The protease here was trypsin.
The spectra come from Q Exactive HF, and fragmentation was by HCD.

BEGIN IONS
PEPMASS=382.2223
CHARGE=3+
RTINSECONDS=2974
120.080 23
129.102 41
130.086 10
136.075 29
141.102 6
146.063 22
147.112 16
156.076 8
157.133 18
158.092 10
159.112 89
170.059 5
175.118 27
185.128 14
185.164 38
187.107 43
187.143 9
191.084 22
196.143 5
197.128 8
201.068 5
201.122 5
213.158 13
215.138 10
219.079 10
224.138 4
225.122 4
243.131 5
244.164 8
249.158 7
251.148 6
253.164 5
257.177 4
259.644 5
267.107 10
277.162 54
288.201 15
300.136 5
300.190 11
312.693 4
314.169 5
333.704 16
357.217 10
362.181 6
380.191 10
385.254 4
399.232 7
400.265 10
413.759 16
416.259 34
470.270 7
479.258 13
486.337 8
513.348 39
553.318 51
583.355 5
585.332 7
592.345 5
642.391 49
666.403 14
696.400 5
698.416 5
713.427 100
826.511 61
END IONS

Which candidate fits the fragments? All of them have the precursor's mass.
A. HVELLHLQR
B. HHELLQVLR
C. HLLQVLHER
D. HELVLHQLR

D, namely HELVLHQLR. The counts of b and y ions that match are 8 for A, 2 for B, 2 for C and 11 for D.

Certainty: very high
Assigned peaks: 277.162: y4^2+ | 553.318: y4 | 416.259: y3 | 175.118: y1 | 333.704: y5^2+ | 288.201: y2 | 666.403: y5 | 479.258: b4 | 380.191: b3 | 267.107: b2 | 158.092: y1-NH3 | 399.232: y3-NH3 | 362.181: b3-H2O | 592.345: b5